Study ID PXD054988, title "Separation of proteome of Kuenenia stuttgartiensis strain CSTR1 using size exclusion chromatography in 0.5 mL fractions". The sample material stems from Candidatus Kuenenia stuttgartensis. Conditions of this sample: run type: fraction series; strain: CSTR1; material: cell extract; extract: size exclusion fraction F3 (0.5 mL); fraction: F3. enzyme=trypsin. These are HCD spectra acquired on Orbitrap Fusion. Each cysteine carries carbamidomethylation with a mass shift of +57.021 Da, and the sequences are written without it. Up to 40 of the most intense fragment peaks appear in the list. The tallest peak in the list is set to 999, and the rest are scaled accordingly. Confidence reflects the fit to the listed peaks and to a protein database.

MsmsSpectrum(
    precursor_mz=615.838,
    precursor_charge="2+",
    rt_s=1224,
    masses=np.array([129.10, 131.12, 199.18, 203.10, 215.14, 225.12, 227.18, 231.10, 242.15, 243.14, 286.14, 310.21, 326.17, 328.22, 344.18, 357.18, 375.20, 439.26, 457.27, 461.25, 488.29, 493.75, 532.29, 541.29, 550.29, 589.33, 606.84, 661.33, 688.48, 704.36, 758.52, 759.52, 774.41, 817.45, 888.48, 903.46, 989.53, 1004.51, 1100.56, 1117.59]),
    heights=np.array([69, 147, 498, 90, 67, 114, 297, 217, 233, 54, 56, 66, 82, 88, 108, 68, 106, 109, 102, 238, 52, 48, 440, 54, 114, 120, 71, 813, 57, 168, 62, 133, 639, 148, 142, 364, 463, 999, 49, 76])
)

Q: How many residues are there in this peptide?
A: It contains 11 residues.

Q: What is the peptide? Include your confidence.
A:
1) LQTALDTLNNK	99%

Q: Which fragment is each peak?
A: 129.10 = y1-H2O+, 225.12 = b2-NH3+, 242.15 = b2+, 326.17 = b3-NH3+, 375.20 = y3+, 488.29 = y4+, 550.29 = y10-H2O++, 589.33 = y5+, 606.84 = prec-H2O++, 704.36 = y6+, 817.45 = y7+, 888.48 = y8+, 989.53 = y9+, 1100.56 = y10-NH3+, 1117.59 = y10+

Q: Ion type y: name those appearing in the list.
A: y3, y4, y5, y6, y7, y8, y9 and y10.